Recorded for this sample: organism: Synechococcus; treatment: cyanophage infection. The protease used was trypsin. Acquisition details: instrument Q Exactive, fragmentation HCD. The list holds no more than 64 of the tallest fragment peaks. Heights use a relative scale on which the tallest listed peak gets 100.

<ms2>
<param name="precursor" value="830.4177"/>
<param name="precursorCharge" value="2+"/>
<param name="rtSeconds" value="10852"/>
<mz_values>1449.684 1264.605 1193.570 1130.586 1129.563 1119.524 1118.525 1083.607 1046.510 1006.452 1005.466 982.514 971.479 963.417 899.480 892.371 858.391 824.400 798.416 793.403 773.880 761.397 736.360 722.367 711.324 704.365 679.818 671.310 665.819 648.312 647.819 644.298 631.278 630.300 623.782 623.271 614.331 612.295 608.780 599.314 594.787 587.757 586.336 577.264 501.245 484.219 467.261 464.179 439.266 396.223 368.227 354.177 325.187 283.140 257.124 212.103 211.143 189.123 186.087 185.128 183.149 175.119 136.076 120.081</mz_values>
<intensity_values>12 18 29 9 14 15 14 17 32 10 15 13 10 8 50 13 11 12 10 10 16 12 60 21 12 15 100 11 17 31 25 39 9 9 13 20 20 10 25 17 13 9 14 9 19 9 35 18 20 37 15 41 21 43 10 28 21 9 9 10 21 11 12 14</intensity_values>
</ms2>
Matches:
* LPNAAFFGGM[Oxidation]GHAALLG: probable, 95%
Modified residues: oxidation on M10
Formula: C76H114N20O20S
Precursor mass error: -1.8 ppm
Explained intensity: 64%
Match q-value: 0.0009
Measured neutral mass: 1658.821 Da
Order not shown by the fragments: G8-H12, L16-G17
Labelled peaks: b14²⁺ (679.818) | b15²⁺ (736.360) | internal PNA (283.140) | internal PNAA (354.177) | b13²⁺ (644.298) | b4 (396.223) | b5 (467.261) | y11 (1046.510) | internal PNAAFF (648.312) | y12 (1193.570) | internal PN (212.103) | b12²⁺ (608.780) | b2 (211.143) | a2 (183.149) | b3 (325.187) | b6 (614.331) | a5 (439.266) | internal PNAAF (501.245) | y13 (1264.605) | y16²⁺ (773.880) | a4 (368.227) | a6 (586.336) | F immonium (120.081) | y11-CH4SO (982.514) | y15 (1449.684) | b7 (761.397) | b14-NH3²⁺ (671.310) | internal NAA (257.124) | internal AL (185.128) | parent-CH4SO²⁺ (798.416) | internal NA (186.087) | y2 (189.123)